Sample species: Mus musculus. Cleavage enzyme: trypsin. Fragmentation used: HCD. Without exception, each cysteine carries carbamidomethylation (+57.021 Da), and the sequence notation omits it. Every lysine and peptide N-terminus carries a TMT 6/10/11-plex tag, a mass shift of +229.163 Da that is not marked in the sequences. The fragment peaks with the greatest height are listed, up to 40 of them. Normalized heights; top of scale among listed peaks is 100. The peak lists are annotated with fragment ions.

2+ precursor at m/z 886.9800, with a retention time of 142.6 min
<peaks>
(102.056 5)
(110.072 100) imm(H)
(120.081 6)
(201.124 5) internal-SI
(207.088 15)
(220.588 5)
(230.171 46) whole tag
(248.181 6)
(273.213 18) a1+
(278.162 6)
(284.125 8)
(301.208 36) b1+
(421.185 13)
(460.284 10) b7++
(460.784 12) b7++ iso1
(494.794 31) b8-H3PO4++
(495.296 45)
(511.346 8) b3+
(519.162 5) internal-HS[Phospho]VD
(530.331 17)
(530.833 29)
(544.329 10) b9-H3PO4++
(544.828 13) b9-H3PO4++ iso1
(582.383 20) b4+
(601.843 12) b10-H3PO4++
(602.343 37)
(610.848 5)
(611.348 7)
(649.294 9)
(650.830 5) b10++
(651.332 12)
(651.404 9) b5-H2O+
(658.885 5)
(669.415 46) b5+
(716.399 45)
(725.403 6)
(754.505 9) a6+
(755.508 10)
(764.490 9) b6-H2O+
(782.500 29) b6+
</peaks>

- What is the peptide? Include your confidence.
  1) APIASIHS[Phospho]VDLDLL (confident, 99%)

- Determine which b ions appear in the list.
  b1, b3, b4, b5, b6, b7 and b10.

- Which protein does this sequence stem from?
  Protein AF1q (Mllt11, P97783), residues 77 to 90.